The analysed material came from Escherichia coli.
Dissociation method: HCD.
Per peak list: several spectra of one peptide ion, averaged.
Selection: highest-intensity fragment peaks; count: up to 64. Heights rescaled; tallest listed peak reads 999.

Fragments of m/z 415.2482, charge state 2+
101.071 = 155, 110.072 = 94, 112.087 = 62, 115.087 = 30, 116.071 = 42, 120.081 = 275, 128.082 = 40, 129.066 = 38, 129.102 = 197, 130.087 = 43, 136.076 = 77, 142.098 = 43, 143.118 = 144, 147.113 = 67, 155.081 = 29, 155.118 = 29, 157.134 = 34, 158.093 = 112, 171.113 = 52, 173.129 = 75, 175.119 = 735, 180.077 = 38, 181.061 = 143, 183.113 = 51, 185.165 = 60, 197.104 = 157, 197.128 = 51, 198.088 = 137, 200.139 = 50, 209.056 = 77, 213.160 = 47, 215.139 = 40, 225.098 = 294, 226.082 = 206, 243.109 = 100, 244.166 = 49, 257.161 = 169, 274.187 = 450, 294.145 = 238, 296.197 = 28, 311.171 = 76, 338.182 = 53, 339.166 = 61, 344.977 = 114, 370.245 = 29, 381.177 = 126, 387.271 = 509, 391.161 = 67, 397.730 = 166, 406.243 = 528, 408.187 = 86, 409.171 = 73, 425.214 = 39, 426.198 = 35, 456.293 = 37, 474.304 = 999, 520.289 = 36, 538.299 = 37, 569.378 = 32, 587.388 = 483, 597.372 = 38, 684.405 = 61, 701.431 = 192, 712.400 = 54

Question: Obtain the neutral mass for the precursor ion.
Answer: The calculation (m/z − 1.00728) × 2 returns 828.482 Da.

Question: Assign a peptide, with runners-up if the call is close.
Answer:
1. QNLSIVR, confident

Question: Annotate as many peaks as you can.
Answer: a1 101.071; imm R-NH3 112.087; y1-NH3 158.093; y1 175.119; internal-IV-CO 185.165; internal-IV 213.160; b2-H2O 225.098; b2-NH3 226.082; b2 243.109; y2-NH3 257.161; y2 274.187; b3-H2O 338.182; b3-NH3 339.166; y3-NH3 370.245; y3 387.271; parent-H2O++ 406.243; b4-H2O 425.214; b4-NH3 426.198; y4-H2O 456.293; y4 474.304; b5-H2O 538.299; y5-H2O 569.378; y5 587.388; y6-NH3 684.405; y6 701.431

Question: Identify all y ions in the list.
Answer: y1, y2, y3, y4, y5 and y6.

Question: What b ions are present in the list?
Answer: b2.